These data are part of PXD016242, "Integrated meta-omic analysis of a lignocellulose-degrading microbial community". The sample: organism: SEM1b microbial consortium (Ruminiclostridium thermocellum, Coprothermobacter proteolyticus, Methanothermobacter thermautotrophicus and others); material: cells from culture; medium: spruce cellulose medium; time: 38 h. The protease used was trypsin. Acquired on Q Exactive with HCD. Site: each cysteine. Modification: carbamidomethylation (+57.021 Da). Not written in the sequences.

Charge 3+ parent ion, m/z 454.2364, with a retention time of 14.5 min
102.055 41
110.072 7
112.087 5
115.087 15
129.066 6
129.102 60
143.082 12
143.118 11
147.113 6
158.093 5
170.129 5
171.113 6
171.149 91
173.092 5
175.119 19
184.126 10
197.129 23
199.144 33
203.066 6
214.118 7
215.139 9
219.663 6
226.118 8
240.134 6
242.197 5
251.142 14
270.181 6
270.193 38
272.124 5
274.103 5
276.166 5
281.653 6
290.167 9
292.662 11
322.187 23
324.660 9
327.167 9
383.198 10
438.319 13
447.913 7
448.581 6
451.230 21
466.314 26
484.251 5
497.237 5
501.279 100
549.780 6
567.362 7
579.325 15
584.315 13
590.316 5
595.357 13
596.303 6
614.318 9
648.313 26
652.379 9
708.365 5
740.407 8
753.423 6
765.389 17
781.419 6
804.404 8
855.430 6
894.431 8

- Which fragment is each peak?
  - y1 +R, 175.12
- y2 +T, 276.17
- y4 +PQ, 501.28
- y4²⁺, 251.14
- y5 +M[+15.9949], 648.31
- y5²⁺, 324.66
- y7 +GV, 804.40
- b2 +VV, 199.14
- b3 +A, 270.18
- b7, 614.32
- y1-NH3, 158.09
- y4-NH3, 484.25
- y5-CH4SO, 584.32
- y5-CH4SO²⁺, 292.66
- y7-CH4SO, 740.41
- y8-CH4SO, 855.43
- b7-H2O, 596.30
- a2, 171.15
- internal-DGV, 272.12
- internal-TDG, 274.10
- internal-PQT, 327.17
- R-NH3 immonium, 112.09

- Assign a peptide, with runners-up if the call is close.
  VVAATDGVM[+15.9949]PQTR
Posterior probability: 99%